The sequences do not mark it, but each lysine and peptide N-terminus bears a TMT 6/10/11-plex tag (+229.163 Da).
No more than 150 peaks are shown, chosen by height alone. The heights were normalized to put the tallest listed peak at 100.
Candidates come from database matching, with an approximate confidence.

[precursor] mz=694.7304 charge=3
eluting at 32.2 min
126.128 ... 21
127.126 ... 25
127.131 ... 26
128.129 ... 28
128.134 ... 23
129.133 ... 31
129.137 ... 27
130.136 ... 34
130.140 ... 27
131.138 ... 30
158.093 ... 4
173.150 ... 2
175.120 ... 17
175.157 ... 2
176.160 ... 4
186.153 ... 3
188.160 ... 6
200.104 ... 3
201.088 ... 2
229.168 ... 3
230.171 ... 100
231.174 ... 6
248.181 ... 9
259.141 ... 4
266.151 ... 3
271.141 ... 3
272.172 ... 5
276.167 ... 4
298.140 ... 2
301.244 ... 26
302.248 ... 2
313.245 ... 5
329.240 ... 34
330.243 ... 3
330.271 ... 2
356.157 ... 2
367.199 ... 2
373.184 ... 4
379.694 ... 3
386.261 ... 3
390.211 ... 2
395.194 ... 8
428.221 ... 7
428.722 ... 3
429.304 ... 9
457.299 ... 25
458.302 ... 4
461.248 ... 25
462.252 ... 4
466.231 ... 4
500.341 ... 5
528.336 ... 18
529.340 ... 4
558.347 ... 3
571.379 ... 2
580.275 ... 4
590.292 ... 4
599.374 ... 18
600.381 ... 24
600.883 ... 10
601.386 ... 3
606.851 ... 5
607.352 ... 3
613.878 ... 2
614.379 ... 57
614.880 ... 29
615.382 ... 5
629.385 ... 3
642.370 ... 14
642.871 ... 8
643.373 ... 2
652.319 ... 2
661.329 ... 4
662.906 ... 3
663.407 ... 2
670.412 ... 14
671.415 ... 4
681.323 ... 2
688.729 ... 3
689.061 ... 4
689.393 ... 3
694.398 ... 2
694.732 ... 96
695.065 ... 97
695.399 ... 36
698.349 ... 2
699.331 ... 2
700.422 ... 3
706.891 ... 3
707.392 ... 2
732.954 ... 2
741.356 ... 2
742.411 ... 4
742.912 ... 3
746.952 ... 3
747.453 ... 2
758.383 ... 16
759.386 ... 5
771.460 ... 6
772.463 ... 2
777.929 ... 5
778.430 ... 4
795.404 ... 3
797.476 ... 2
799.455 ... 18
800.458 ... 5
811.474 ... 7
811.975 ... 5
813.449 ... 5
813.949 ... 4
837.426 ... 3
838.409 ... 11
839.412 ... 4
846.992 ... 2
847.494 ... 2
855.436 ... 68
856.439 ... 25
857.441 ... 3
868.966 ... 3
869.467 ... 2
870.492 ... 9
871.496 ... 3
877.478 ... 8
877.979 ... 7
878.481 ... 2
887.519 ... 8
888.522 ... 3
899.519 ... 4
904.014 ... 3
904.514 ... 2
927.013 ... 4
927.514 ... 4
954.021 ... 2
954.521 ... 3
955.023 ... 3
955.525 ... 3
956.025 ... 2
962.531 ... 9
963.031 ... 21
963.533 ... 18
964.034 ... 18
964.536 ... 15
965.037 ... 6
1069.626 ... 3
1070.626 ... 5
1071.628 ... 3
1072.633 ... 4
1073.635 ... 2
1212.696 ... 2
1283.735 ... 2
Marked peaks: 126.128 is reporter | 127.126 is reporter | 127.131 is reporter | 128.129 is reporter | 128.134 is reporter | 129.133 is reporter | 129.137 is reporter | 130.136 is reporter | 130.140 is reporter | 131.138 is reporter | 158.093 is y(1)-NH3 | 175.120 is y(1) | 200.104 is int(QA) | 201.088 is int(AE) | 230.171 is tag ion | 231.174 is tag ion 13C | 259.141 is y(2)-NH3 | 266.151 is int(PPA) | 271.141 is int(QAA) | 276.167 is y(2) | 298.140 is int(PAE) | 301.244 is a(1) | 302.248 is a(1) 13C | 329.240 is b(1) | 330.243 is b(1) 13C | 373.184 is y(3)-NH3 | 379.694 is y(7)^2+ | 390.211 is y(3) | 395.194 is int(PPAE) | 428.221 is y(8)^2+ | 428.722 is y(8)^2+ 13C | 429.304 is a(2) | 457.299 is b(2) | 458.302 is b(2) 13C | 461.248 is y(4) | 462.252 is y(4) 13C | 466.231 is int(PPAEA) | 500.341 is a(3) | 528.336 is b(3) | 529.340 is b(3) 13C | 558.347 is int(EAK) | 571.379 is a(4) | 580.275 is int(PPAEAN) | 590.292 is y(5) | 599.374 is b(4) | 606.851 is y(9)^2+ | 607.352 is y(9)^2+ 13C | 614.379 is b(8)^2+ | 614.880 is b(8)^2+ 13C | 615.382 is b(8)^2+ 13C2 | 629.385 is int(AEAK) | 642.370 is y(10)^2+ | 642.871 is y(10)^2+ 13C | 643.373 is y(10)^2+ 13C2 | 661.329 is y(6) | 662.906 is b(9)^2+ | 663.407 is b(9)^2+ 13C | 670.412 is b(5) | 671.415 is b(5) 13C | 688.729 is precursor-H2O^3+ | 689.061 is precursor-NH3^3+ | 689.393 is precursor-NH3^3+ 13C | 694.732 is precursor^3+ | 695.065 is precursor^3+ 13C | 695.399 is precursor^3+ 13C2 | 706.891 is y(11)^2+ | 707.392 is y(11)^2+ 13C | 741.356 is y(7)-NH3 | 742.411 is y(12)^2+ | 742.912 is y(12)^2+ 13C | 746.952 is b(11)^2+ | 747.453 is b(11)^2+ 13C | 758.383 is y(7) | 759.386 is y(7) 13C | 771.460 is a(6) | 772.463 is a(6) 13C | 777.929 is y(13)^2+ | 778.430 is y(13)^2+ 13C | 799.455 is b(6) | 800.458 is b(6) 13C | 811.474 is b(12)^2+ | 811.975 is b(12)^2+ 13C | 813.449 is y(14)^2+ | 813.949 is y(14)^2+ 13C | 837.426 is y(8)-H2O | 838.409 is y(8)-NH3 | 839.412 is y(8)-NH3 13C | 846.992 is b(13)^2+ | 847.494 is b(13)^2+ 13C | 855.436 is y(8) | 856.439 is y(8) 13C | 857.441 is y(8) 13C2 | 868.966 is y(15)-NH3^2+ | 869.467 is y(15)-NH3^2+ 13C | 870.492 is b(7) | 871.496 is b(7) 13C | 877.478 is y(15)^2+ | 877.979 is y(15)^2+ 13C | 878.481 is y(15)^2+ 13C2 | 904.014 is b(14)^2+ | 904.514 is b(14)^2+ 13C | 1212.696 is y(9) | 1283.735 is y(10)
Likeliest peptide: VQAAAEAKPPAEANTR (0.99)
PTMs: only the fixed ones | Elemental formula: C84[13C]8H154N24[15N]2O28 | Calculated monoisotopic mass: 2081.1635 Da | Bond coverage: 15 of 15 | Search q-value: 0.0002

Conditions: Origin (species): Drosophila melanogaster. Sample conditions: run type: fraction series; strain: w1118; material: thorax (skeletal muscle), male; mixed conditions: age 1 week and 8 weeks; fraction: 15. The proteins underwent trypsin digestion. Instrument: Orbitrap Fusion (fragmentation by HCD).